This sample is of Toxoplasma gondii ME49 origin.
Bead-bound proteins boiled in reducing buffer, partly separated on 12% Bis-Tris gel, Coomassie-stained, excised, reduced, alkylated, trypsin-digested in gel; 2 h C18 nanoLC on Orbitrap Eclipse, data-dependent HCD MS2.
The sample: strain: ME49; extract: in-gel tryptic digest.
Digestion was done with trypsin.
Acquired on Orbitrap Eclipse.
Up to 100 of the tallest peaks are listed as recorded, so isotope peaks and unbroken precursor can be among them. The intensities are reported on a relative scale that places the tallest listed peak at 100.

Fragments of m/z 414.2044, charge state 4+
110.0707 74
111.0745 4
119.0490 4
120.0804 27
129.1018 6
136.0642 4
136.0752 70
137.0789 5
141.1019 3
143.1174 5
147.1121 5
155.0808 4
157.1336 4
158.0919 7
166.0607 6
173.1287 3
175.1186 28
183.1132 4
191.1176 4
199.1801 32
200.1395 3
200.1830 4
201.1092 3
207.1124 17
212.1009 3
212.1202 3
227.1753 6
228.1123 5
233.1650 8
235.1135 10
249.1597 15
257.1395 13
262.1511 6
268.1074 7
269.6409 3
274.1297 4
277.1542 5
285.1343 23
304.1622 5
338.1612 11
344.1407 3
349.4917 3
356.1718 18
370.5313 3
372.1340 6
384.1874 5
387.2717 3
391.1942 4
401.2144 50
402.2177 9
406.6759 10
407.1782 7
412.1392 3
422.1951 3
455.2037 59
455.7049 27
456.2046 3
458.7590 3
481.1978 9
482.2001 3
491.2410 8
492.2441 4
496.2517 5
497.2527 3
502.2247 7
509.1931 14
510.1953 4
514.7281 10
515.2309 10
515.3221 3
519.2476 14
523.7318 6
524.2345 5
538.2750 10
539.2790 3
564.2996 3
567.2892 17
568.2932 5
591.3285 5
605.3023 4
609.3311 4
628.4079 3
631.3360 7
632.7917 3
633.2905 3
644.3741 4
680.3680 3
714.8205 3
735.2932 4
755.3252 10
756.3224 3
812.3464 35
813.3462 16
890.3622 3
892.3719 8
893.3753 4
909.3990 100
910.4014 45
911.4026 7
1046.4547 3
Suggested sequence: ILYAFHPGGC[Carbamidomethyl]HPER
Confidence: high
Mods: carbamidomethylation on C10 | Elemental formula: C75H108N22O19S | Calculated mass: 1652.7882 Da | Precursor mass error: +0.2 ppm | Explained intensity: 76% | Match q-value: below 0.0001 | Protein: Inner membrane complex protein IMC2A (IMC2A, S8G6H2) | Residues: 696-709
Peak assignments:
110.0707: immonium H
111.0745: immonium H 13C
120.0804: immonium F
136.0752: immonium Y
137.0789: immonium Y 13C
155.0808: internal PG
158.0919: y1-17
175.1186: y1
199.1801: a2
200.1830: a2 13C
201.1092: y3^2
212.1009: internal PGG
227.1753: b2
249.1597: internal LY-28
257.1395: internal FH-28
269.6409: y4^2
277.1542: internal LY
285.1343: internal FH
304.1622: y2
349.4917: y9^3
356.1718: internal AFH
372.1340: internal PGGC[Carbamidomethyl]
384.1874: y3-17
401.2144: y3
402.2177: y3 13C
406.6759: y7^2
407.1782: y7^2 13C
412.1392: internal GGC[Carbamidomethyl]H
422.1951: y11^3
455.2037: y8^2
455.7049: y8^2 13C
456.2046: y8^2 13C2
509.1931: internal PGGC[Carbamidomethyl]H
510.1953: internal PGGC[Carbamidomethyl]H 13C
514.7281: y9-18^2
515.2309: y9-18^2 13C
523.7318: y9^2
524.2345: y9^2 13C
538.2750: y4
539.2790: y4 13C
632.7917: y11^2
633.2905: y11^2 13C
755.3252: y6
756.3224: y6 13C
812.3464: y7
813.3462: y7 13C
892.3719: y8-17
893.3753: y8-17 13C
909.3990: y8
910.4014: y8 13C
911.4026: y8 13C2
1046.4547: y9